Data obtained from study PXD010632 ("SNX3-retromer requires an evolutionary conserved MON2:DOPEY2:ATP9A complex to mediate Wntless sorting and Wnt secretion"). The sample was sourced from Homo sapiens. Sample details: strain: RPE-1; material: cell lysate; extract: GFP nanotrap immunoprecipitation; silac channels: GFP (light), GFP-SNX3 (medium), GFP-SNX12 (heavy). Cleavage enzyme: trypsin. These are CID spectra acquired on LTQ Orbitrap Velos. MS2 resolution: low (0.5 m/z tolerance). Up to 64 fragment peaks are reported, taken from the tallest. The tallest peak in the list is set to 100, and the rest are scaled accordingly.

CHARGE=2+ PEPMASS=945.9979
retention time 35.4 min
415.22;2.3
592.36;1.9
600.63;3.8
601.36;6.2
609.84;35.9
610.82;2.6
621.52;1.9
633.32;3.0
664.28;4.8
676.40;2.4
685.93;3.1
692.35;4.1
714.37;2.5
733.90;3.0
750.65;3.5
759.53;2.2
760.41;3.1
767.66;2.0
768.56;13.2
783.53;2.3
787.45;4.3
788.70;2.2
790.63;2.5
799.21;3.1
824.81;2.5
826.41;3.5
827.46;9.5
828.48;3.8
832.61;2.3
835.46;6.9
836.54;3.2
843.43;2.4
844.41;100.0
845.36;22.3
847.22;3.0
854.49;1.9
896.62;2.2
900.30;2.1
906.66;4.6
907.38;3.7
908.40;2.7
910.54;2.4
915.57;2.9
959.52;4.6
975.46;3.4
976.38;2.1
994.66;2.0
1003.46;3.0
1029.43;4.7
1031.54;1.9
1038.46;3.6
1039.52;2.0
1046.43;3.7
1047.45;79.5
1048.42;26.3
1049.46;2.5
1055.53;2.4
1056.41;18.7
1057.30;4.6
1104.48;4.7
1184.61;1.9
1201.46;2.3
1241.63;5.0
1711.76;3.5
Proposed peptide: LLETTDR[Label:13C(6)]PDGHQNNLR[Label:13C(6)] - 99%
Molecular formula: C65[13C]12H127N27O28 | Protein match: Importin subunit beta-1 (KPNB1, Q14974) | Location: 510-525 | Protein's organism: Homo sapiens | Observed mass: 1889.981 Da | Order taken from the database: L1-E3, T4-D6, Q12-R16
Ions assigned: 609.84 y10++; 633.32 y5-NH3; 768.56 y13++; 787.45 y6; 826.41 y7-H2O; 827.46 y7-NH3; 828.48 y7-NH3 13C; 835.46 b7; 836.54 b7 13C; 844.41 y7; 845.36 y7 13C; 915.57 b8-NH3; 959.52 y8; 1029.43 b9-H2O; 1038.46 y9-H2O; 1047.45 b9; 1048.42 b9 13C; 1056.41 y9; 1057.30 y9 13C; 1104.48 b10; 1241.63 b11